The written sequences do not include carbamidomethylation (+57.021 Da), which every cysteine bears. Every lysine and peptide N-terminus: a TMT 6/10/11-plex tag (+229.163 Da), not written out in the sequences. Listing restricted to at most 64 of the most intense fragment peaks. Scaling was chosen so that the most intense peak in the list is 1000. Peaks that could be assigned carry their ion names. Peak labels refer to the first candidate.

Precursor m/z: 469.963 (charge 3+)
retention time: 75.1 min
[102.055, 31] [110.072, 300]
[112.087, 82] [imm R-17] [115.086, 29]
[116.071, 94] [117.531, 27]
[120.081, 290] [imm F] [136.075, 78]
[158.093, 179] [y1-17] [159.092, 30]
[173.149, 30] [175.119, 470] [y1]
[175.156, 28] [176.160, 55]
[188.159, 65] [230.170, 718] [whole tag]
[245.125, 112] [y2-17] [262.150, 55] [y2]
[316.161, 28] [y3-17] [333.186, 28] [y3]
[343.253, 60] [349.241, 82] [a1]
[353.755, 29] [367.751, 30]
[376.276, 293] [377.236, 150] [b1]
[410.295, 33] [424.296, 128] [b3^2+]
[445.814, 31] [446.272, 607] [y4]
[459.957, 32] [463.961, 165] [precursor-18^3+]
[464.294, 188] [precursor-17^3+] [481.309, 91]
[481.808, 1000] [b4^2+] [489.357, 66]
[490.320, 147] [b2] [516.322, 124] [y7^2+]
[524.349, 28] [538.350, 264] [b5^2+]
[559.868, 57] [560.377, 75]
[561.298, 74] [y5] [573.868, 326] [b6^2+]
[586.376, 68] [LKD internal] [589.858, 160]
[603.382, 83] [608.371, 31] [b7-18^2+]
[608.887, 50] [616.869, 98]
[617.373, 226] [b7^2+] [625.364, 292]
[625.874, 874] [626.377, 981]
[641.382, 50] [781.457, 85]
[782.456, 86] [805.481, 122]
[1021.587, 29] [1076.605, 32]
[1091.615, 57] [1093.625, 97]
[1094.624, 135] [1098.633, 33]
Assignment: FLKDLASR 0.99
Molecular formula: C59[13C]8H112N14[15N]2O16
Calculated monoisotopic mass: 1406.8651 Da
Bonds covered: 7 of 7
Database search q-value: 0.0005
Measured neutral mass: 1406.867 Da
Order not shown by the fragments: none

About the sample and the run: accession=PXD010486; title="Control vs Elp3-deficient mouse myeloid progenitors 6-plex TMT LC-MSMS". Organism(s): Mus musculus. The study asks how loss of the tRNA-modifying Elongator subunit Elp3 changes the proteome of mouse bone marrow myeloid progenitors. Three pooled control (Elp3fl/fl) and three Elp3-deficient (Elp3fl/fl vav-iCre) samples were labelled with TMT 6-plex, combined and analysed together. Proteins were cut into peptides with trypsin. The instrument was Q Exactive.